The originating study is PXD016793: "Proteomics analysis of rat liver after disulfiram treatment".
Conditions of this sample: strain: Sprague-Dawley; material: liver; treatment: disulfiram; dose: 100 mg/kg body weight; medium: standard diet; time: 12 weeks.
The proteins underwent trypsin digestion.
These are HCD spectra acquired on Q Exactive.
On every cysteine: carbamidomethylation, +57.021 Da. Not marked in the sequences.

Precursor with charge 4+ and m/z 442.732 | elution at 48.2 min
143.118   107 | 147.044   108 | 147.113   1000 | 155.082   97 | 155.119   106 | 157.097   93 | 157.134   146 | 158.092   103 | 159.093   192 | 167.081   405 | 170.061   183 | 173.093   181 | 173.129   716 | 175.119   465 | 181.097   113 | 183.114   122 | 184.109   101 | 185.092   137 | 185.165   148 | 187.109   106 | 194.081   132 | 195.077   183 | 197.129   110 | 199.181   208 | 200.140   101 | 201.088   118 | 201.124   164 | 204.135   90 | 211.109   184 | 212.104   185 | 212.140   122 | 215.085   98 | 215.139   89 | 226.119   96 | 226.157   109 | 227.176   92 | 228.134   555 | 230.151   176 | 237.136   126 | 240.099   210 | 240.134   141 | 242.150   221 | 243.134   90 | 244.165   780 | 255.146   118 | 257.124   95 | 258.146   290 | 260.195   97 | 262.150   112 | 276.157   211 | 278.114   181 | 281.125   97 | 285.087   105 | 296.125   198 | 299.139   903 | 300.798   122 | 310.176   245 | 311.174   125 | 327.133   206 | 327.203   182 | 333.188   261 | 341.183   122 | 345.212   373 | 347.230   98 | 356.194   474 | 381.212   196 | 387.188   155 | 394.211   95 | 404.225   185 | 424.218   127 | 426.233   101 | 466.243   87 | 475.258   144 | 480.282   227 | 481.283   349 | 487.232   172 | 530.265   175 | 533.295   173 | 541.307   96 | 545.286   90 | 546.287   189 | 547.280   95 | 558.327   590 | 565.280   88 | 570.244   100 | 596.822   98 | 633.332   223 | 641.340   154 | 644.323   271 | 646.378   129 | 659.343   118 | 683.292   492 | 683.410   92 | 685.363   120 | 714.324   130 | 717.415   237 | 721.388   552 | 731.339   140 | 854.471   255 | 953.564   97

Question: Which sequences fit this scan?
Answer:
1) VQQMAEQVHALKEEK (99%)

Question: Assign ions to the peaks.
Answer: 147.113 [y1], 276.157 [y2], 533.295 [y4], 646.378 [y5], 717.415 [y6], 854.471 [y7], 541.307 [y9 2+], 404.225 [y10 3+], 641.340 [y11 2+], 228.134 [b2], 356.194 [b3], 487.232 [b4], 258.146 [y2-H2O], 387.188 [y3-H2O], 596.822 [y10-H2O 2+], 211.109 [b2-NH3], 200.140 [a2]

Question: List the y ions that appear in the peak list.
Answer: y1, y2, y4, y5, y6, y7, y9, y10 and y11.